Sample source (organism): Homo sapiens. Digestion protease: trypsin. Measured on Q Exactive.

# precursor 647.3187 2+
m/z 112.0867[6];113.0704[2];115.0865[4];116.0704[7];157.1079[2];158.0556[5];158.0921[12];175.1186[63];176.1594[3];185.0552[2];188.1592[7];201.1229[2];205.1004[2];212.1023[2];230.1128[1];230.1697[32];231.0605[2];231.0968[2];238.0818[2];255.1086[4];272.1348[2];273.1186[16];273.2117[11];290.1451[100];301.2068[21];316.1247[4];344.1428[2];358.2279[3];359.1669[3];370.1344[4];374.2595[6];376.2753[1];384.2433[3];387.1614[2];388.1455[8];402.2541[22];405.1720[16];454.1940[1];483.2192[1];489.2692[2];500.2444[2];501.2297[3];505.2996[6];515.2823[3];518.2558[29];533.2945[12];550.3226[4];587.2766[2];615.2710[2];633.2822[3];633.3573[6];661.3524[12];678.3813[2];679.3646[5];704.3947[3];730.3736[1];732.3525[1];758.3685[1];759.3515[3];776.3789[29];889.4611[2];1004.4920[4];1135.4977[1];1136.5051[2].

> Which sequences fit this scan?
[TMT6plex]-ATMQN[Deamidated]LN[Deamidated]DR 99%

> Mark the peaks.
  112.0867 imm(R-NH3)
  157.1079 y1-H2O
  158.0921 y1-NH3
  175.1186 y1
  230.1697 tag ion
  231.0605 internal N[Deamidated]D
  272.1348 y2-H2O
  273.1186 y2-NH3
  273.2117 a1
  290.1451 y2
  301.2068 b1
  344.1428 internal N[Deamidated]LN[Deamidated]
  374.2595 a2
  384.2433 b2-H2O
  387.1614 y3-H2O
  388.1455 y3-NH3
  402.2541 b2
  405.1720 y3
  500.2444 y4-H2O
  501.2297 y4-NH3
  505.2996 a3
  515.2823 b3-H2O
  518.2558 y4
  533.2945 b3
  615.2710 y5-H2O
  633.2822 y5
  633.3573 a4
  661.3524 b4
  758.3685 b5-H2O
  759.3515 b5-NH3
  776.3789 b5
  889.4611 b6
  1004.4920 b7

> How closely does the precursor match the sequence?
-0.4 ppm, based on a calculated m/z of 647.3190.

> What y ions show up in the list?
y1, y2, y3, y4 and y5.

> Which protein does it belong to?
Keratin, type I cytoskeletal 23 (KRT23, Q9C075), residues 74 to 82; number of other genes with the same peptide: 1.

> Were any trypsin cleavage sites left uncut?
Zero missed sites.